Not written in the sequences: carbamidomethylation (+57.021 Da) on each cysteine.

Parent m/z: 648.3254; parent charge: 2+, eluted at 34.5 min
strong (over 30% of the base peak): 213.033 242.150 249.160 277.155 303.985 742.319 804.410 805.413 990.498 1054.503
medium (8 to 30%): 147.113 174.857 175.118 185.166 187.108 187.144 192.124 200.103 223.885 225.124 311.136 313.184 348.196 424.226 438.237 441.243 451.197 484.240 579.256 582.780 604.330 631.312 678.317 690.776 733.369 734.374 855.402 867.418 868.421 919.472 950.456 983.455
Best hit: LQAQIYQM[+15.9949]ER
Estimated probability: 99%
Other possibilities: n/a
PTMs: oxidation on M8
Calculated mass: 1294.6340 Da
Protein: Coiled-coil-helix-coiled-coil-helix domain containing 3a isoform X2 (chchd3a, A0A8M3B8X9)
Organism: Danio rerio
Residues whose order the peaks leave open: L1-Q2, M8-E9
Peak annotations:
- y8, 1054.503
- b2, 242.150
- y5, 742.319
- y8-CH4SO, 990.498
- y6, 855.402
- y4, 579.256
- b2-NH3, 225.124
- y5-CH4SO, 678.317
- y7, 983.455
- b3, 313.184
- b4, 441.243
- y9-H2O++, 582.780
- b4-NH3, 424.226
- y3, 451.197
- y1, 175.118

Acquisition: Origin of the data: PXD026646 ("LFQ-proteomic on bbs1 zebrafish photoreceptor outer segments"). Source organism: Danio rerio. Study of the role of Bbs1/BBSome in zebrafish photoreceptor outer segment protein composition. Outer segments were mechanically isolated and sucrose-gradient enriched from adult (5 month) zygotic bbs1 mutants and wild-type sibling controls (4 pooled samples each) and analysed by label-free quantitative proteomics. Experimental condition: material: photoreceptor outer segments (retina); genotype: bbs1 knockout; time: adult, 5 months; extract: sucrose gradient enriched outer segments. Digest: trypsin. Instrument and fragmentation method: Q Exactive HF, HCD.